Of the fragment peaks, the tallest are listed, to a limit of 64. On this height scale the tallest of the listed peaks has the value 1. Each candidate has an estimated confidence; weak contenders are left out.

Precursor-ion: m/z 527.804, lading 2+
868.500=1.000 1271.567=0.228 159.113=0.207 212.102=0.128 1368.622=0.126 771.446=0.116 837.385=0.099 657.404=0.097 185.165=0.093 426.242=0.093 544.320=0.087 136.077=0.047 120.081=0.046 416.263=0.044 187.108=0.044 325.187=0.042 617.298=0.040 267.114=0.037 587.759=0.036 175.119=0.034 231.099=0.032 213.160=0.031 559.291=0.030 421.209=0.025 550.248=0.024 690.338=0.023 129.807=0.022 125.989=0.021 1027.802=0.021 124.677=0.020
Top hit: SVPNIQQIR
How sure: 0.99
Share of listed intensity explained: 65%
Bond coverage: 6 of 8
Cleavage: one end was not made by the enzyme
Residues whose order the peaks leave open: S1-V2, Q7-I8
Annotation: a(2) at 159.113; y(1) at 175.119; b(2) at 187.108; int. PN at 212.102; int. PNI at 325.187; y(3) at 416.263; y(7)-NH3++ at 426.242; y(4) at 544.320; y(5) at 657.404; y(6) at 771.446; y(7) at 868.500

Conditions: Source organism: Homo sapiens. Recorded for this sample: strain: HEK293T; material: cell lysate immunoprecipitate; genotype: overexpression of tagged ZMYND8, ubiquitin and SPOP. Proteins were digested with trypsin. Spectra from LTQ Orbitrap Elite. Where isotope peaks gave a fragment's charge, it was converted to its singly charged m/z.